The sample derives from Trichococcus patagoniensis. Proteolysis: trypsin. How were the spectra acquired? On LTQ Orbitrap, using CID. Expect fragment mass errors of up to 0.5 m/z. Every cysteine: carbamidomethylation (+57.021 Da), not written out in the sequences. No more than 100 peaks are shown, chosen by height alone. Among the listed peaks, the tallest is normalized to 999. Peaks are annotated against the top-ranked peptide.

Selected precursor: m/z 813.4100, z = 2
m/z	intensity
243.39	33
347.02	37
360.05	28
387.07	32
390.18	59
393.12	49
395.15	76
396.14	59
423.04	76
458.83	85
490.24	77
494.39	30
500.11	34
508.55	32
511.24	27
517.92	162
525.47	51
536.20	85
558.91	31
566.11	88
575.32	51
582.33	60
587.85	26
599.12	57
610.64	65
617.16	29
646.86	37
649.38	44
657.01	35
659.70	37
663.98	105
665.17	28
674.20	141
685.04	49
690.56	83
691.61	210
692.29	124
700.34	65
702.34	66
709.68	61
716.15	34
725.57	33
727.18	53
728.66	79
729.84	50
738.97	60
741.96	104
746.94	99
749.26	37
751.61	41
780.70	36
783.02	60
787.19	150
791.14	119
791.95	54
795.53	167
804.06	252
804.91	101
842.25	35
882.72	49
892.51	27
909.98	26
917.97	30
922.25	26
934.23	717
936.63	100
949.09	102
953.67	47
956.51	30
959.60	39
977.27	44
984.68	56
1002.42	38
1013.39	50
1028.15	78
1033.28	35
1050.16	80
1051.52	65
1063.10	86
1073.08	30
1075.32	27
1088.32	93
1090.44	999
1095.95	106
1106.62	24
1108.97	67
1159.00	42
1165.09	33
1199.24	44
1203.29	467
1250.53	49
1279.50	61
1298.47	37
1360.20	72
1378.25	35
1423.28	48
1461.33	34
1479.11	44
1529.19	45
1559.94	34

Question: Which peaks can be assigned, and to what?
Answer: 690.56 y6 | 934.23 y8 | 1090.44 y10 | 1203.29 y11 | 423.04 b4 | 536.20 b5 | 692.29 b7 | 936.63 b9 | 1051.52 b10 | 1279.50 b12 | 458.83 y8-H2O(2+) | 674.20 b7-H2O | 395.15 a4

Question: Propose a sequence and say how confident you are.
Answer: {"SDGYIGVMIDDLVTK": "confident, 99%"}